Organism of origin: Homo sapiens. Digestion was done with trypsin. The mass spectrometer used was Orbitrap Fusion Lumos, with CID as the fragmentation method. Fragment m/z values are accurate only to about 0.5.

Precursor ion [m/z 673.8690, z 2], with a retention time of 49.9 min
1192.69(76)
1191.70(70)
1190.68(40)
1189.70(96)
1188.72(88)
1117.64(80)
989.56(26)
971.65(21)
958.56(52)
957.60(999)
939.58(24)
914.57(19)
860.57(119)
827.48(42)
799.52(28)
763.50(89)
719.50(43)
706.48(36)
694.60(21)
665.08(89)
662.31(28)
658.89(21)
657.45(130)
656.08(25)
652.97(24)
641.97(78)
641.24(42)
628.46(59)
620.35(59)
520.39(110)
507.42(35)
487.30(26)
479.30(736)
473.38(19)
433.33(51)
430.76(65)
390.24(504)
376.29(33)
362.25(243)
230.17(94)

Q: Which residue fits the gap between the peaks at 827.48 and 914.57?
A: The difference is 87.09, which corresponds to serine (S), residue mass 87.03.

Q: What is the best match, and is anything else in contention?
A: (tmt)-C(cam)PPGWSGK(tmt) [secure, 99%]

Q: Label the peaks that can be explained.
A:
376.29 → y1+
433.33 → y2+
520.39 → y3+
706.48 → y4+
763.50 → y5+
860.57 → y6+
430.76 → y6++
957.60 → y7+
479.30 → y7++
390.24 → b1+
487.30 → b2+
641.24 → b4+
827.48 → b5+
914.57 → b6+
971.65 → b7+
939.58 → y7-H2O+
362.25 → a1+
799.52 → a5+
665.08 → prec-H2O++
958.56 → y7+ isotope

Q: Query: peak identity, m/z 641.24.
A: The signal at m/z 641.24 is annotated b4+: the first 4 residues (CPPG), charge 1+.

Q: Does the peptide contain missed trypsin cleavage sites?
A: Missed cleavages: none.

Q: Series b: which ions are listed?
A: b1, b2, b4, b5, b6 and b7.